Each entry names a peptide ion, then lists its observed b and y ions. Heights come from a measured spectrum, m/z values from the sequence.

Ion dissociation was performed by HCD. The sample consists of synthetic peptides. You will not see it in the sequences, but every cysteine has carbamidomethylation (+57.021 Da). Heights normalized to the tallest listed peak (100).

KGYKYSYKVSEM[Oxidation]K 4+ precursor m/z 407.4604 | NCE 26
147.113|25% <y1>
186.124|3% <b2>
239.145|6% <b4^2>
255.615|4% <y4^2>
294.148|18% <y2>
305.149|8% <y5^2>
320.676|7% <b5^2>
329.832|3% <y8^3>
349.187|11% <b3>
369.197|11% <y6^2>
373.206|4% <b9^3>
384.186|18% <y9^3>
426.885|3% <y10^3>
445.724|7% <b7^2>
450.728|21% <y7^2>
477.282|20% <b4>
494.244|85% <y8^2>
500.246|100% <y12^3>
509.771|20% <b8^2>
510.223|35% <y4>
559.306|4% <b9^2>
575.776|27% <y9^2>
609.291|20% <y5>
639.824|8% <y10^2>
737.386|4% <y6>

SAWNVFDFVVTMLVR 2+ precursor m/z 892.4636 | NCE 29
159.076|2% <b2>
175.119|7% <y1>
274.187|4% <y2>
345.156|10% <b3>
387.271|7% <y3>
459.199|21% <b4>
518.312|8% <y4>
558.267|22% <b5>
619.360|18% <y5>
705.336|2% <b6>
718.428|24% <y6>
813.429|1% <y13^2>
817.496|20% <y7>
964.565|23% <y8>
1066.499|2% <b9>
1079.592|35% <y9>
1226.660|100% <y10>
1325.729|17% <y11>
1439.771|12% <y12>

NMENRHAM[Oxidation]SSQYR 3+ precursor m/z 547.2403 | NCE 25
175.119|4% <y1>
246.091|14% <b2>
375.133|4% <b3>
391.672|12% <b6^2>
427.190|15% <b7^2>
429.692|8% <y7^2>
466.241|2% <y3>
498.222|2% <y8^2>
500.708|11% <b8^2>
544.224|3% <b9^2>
553.273|5% <y4>
576.272|3% <y9^2>
633.294|34% <y10^2>
640.305|17% <y5>
645.277|2% <b5>
651.769|4% <b11^2>
697.815|100% <y11^2>
733.301|3% <b12^2>
763.335|15% <y12^2>
782.336|9% <b6>
787.340|9% <y6>
858.377|5% <y7>

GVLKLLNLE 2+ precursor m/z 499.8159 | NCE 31
148.060|100% <y1>
157.097|32% <b2>
261.145|54% <y2>
270.181|12% <b3>
369.747|5% <b7^2>
375.187|8% <y3>
398.276|8% <b4>
421.771|1% <y7^2>
426.289|3% <b8^2>
488.271|3% <y4>
511.360|24% <b5>
601.356|4% <y5>
624.444|39% <b6>
729.451|22% <y6>
738.487|95% <b7>
842.535|42% <y7>
851.571|17% <b8>

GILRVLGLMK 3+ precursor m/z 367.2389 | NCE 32
147.113|85% <y1>
171.113|24% <b2>
220.653|4% <b4^2>
270.187|18% <b5^2>
278.153|54% <y2>
284.197|4% <b3>
391.237|7% <y3>
408.760|8% <y7^2>
440.298|30% <b4>
448.259|28% <y4>
465.302|64% <y8^2>
539.366|84% <b5>
561.343|6% <y5>
652.450|100% <b6>
660.411|4% <y6>